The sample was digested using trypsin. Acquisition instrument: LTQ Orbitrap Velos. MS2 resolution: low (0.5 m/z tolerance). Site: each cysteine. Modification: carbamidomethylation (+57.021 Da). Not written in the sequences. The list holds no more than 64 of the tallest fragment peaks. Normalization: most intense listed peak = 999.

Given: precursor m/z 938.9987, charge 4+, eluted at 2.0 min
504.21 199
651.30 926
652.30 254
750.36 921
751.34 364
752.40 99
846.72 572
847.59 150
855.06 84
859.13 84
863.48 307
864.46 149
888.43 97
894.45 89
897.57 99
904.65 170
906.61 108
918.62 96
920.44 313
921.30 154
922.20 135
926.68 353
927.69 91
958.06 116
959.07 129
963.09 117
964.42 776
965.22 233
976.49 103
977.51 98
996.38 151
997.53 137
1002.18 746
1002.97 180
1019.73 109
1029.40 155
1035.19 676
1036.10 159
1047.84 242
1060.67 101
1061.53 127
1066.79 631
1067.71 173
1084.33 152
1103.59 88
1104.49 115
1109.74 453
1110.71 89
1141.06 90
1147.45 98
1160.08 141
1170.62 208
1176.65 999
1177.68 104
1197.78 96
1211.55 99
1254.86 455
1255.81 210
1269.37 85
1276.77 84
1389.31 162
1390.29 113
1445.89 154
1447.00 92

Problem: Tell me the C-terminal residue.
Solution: Arginine, R.

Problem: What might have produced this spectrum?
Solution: LLSLEGPTGALTHGTFTDLLDKLNPGDLLVFNNTR
Conf.: firm, 99%

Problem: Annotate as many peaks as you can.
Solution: {"1176.65": "y33+++", "651.30": "y5+", "750.36": "y6+", "964.42": "b28+++", "1002.18": "b29+++", "1035.19": "b30+++", "1066.79": "y30+++", "1254.86": "b24++", "1109.74": "y31+++", "751.34": "y6+ isotope", "926.68": "b27+++", "863.48": "y7+", "652.30": "y5+ isotope", "1047.84": "y29+++", "504.21": "y4+", "1389.31": "b27++", "1445.89": "b28++", "864.46": "y7+ isotope", "1019.73": "b20++", "906.61": "b18++", "976.49": "y8+", "897.57": "b18-H2O++", "1147.45": "y32+++", "1197.78": "b23++", "1141.06": "b22++"}

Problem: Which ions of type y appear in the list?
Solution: y4, y5, y6, y7, y8, y29, y30, y31, y32 and y33.

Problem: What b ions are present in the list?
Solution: b18, b20, b22, b23, b24, b27, b28, b29 and b30.